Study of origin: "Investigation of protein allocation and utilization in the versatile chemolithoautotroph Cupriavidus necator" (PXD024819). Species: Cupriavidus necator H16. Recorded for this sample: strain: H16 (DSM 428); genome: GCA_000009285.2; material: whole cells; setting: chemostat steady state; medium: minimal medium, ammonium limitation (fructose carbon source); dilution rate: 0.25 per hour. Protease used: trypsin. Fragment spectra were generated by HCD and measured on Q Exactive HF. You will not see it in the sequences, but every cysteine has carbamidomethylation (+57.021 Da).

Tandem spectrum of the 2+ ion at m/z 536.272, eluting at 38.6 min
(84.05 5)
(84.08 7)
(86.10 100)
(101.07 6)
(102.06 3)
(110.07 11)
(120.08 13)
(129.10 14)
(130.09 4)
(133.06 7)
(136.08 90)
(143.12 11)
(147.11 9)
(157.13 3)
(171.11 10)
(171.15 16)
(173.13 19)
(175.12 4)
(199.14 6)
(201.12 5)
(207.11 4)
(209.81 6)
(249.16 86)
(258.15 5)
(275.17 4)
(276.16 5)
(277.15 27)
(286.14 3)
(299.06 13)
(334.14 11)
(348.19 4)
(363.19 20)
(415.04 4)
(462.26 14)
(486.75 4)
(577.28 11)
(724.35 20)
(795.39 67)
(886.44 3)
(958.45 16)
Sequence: LYAFDVSEK
How sure: 99%
Elemental formula: C50H74N10O16 | Theoretical neutral mass: 1070.5284 Da | Cleavages seen: 8 of 8 | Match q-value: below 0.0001 | Source protein: RsmB/NOP family class I SAM-dependent RNA methyltransferase (sun1, Q0K7A5) | Position in protein: 295-303 | Neutral mass: 1070.529 Da | Order not shown by the fragments: none
Ions assigned:
mz,ion
147.11,y1
276.16,y2
363.19,y3
462.26,y4
577.28,y5
724.35,y6
795.39,y7
958.45,y8
277.15,b2
348.19,b3
129.10,y1-H2O
130.09,y1-NH3
258.15,y2-H2O
249.16,a2
334.14,int AFD
84.05,imm. E-H2O
84.08,imm. K-NH3
86.10,imm. L/I
102.06,imm. E
120.08,imm. F
136.08,imm. Y